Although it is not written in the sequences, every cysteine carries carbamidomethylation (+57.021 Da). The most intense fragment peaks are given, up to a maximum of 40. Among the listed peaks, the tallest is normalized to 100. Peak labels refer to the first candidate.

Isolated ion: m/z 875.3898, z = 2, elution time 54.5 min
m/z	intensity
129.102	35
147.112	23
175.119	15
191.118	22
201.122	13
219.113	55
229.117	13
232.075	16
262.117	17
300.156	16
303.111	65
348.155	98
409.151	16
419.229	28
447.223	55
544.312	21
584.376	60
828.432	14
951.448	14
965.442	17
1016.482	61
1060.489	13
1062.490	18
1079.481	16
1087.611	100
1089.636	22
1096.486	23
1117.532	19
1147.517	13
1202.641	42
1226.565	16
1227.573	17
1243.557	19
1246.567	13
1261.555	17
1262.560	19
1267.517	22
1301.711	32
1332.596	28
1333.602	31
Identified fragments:
ion	m/z
y1 +R	175.12
y9	1016.48
y10 +T	1117.53
y11 +E	1246.57
Peptide candidates:
#1 ELNM(+15.99)ETPDVADICAR (fairly confident, 90%)
PTMs: oxidation on M4
Error: -3.4 ppm
Explained intensity: 9%
Stretches of unproven order: E1-M4, P7-A14

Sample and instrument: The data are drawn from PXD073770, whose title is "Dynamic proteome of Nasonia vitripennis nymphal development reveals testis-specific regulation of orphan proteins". In terms of species, the sample is from Nasonia vitripennis. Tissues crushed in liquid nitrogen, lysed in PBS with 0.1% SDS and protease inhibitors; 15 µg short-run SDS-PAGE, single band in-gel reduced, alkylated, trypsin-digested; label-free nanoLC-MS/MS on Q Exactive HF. Peptides were generated by digestion with trypsin. Acquisition was done on Q Exactive HF.